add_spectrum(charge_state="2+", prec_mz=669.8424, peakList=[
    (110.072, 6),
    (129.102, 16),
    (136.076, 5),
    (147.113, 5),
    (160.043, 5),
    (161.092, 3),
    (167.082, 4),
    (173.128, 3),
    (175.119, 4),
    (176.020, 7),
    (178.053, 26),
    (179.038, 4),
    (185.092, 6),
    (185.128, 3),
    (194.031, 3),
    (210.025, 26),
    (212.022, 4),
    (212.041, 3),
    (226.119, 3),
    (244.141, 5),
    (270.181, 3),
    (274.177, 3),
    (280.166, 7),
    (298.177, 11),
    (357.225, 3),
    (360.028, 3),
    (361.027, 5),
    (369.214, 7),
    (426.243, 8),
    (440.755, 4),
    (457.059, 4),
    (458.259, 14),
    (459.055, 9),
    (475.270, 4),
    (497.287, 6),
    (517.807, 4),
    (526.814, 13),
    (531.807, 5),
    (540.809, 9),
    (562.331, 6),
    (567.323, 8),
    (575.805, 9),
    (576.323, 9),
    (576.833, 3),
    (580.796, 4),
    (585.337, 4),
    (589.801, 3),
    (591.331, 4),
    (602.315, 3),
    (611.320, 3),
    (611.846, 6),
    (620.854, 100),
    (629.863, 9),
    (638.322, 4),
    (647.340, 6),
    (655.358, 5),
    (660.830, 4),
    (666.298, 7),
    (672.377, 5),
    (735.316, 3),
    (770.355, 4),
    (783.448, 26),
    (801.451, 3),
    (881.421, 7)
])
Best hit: SRLS(+79.97)AASKPSIAA
Match confidence: 98%
Competing matches: none
Modifications: phosphorylation on S4 | Protein match: Small ribosomal subunit protein eS6 (RPS6, P29345) | Position in protein: 187-199 | Organism: Nicotiana tabacum
Matched peaks: 161.092 is y2, 167.082 is internal PS-18, 185.092 is internal PS, 185.128 is internal IA, 244.141 is b2, 274.177 is y3, 280.166 is internal PSI-18, 298.177 is internal PSI, 357.225 is b3, 369.214 is internal PSIA, 426.243 is b4-98, 440.755 is b9-98^2, 458.259 is y5, 497.287 is b5-98, 540.809 is b11-98^2, 580.796 is b11-18^2, 589.801 is b11^2, 620.854 is precursor-98^2, 655.358 is b7-98, 666.298 is b6, 735.316 is b7-18, 783.448 is b8-98, 881.421 is b8

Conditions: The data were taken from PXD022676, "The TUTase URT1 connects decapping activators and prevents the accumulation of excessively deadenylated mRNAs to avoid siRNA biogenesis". The biological source of the sample is Nicotiana tabacum. Sample details: material: leaves; treatment: formaldehyde crosslinking; extract: anti-myc immunoprecipitation. Instrument used: Q Exactive.